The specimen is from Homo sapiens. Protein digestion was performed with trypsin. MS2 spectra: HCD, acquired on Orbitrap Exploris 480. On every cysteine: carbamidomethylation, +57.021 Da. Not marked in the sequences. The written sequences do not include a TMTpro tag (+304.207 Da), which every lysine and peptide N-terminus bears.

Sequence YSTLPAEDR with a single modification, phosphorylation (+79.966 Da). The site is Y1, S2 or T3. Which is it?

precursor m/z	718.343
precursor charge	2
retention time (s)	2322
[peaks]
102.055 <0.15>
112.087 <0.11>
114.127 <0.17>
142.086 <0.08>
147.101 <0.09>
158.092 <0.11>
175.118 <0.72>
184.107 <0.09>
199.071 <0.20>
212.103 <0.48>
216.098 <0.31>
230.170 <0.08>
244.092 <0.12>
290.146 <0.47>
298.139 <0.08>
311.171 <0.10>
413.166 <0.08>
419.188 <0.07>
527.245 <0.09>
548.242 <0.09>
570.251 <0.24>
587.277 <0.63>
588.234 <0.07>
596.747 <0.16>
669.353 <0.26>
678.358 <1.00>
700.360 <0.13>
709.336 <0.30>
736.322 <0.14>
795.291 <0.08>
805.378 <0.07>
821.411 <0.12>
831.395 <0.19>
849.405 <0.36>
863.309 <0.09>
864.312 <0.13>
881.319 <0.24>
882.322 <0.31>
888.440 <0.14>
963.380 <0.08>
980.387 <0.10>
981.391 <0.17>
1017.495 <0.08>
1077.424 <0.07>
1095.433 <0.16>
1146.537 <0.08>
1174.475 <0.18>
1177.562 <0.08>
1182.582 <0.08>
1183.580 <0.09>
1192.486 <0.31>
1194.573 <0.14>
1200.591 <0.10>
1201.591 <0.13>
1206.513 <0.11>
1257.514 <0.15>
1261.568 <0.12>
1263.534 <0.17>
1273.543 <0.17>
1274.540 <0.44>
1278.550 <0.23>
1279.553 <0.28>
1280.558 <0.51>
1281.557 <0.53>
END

ion(s): b1+ at 548.242 and y8+ at 888.440 | fits: Y1 | does not fit: S2. Placement on Y1 fits b1+ at 548.242 and y8+ at 888.440; placement on T3 does not. It sits on Y1: Y[Phospho]STLPAEDR.

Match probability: 99%
Fragment assignments:
102.055: imm. E
112.087: imm. R-NH3
158.092: y1-NH3+
175.118: y1+
290.146: y2+
298.139: internal-PAE
413.166: internal-PAED
419.188: y3+
548.242: b1+
570.251: y5-NH3+
587.277: y5+
669.353: p-H3PO4++
700.360: y6+
709.336: p-H2O++
736.322: b3+
821.411: a4+
831.395: b4-H2O+
849.405: b4+
888.440: y8+
1017.495: b6+
1146.537: b7+
1261.568: b8+